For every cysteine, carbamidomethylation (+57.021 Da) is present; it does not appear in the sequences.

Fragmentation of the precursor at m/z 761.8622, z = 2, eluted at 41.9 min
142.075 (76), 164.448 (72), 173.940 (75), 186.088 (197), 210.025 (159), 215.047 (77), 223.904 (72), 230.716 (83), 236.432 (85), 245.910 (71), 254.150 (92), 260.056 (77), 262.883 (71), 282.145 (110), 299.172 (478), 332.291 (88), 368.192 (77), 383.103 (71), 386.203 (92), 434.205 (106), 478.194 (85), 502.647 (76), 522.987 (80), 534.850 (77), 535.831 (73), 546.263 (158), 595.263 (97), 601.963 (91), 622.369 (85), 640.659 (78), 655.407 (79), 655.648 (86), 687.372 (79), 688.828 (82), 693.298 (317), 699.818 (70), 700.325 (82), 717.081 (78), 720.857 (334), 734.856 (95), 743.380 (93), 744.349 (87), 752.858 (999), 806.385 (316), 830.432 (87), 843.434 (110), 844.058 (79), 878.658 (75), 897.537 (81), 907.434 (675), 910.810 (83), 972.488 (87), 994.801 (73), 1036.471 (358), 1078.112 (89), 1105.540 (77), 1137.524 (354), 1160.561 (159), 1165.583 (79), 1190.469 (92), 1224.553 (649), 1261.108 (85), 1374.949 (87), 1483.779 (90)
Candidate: QGISTETLM[Oxidation]ENAGR [near certain]
Mods: oxidation on M9; Cleavages seen: 8 of 13; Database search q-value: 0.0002; Protein match: Bifunctional NAD(P)H-hydrate repair enzyme (nnrD, A0A916KLV6); Protein positions: 19-32; Species: Dehalococcoides mccartyi; Order not shown by the fragments: Q1-G2, E10-R14
Peak labels:
186.088  b2
282.145  b3-NH3
299.172  b3
368.192  b4-H2O
386.203  b4
546.263  y5
688.828  y13-H2O(2+)
693.298  y6
700.325  b7-NH3
752.858  p-H2O(2+)
806.385  y7
830.432  b8
843.434  y8-CH4SO
907.434  y8
1036.471  y9
1137.524  y10
1160.561  y11-CH4SO
1224.553  y11

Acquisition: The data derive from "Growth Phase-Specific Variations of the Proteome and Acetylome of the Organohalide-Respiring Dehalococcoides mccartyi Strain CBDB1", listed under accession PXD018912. Species of origin: Dehalococcoides mccartyi CBDB1. The sample: strain: CBDB1; material: cells; medium: carbonate-buffered synthetic medium with acetate, hydrogen and 1,2,3-trichlorobenzene. Cleaved with trypsin.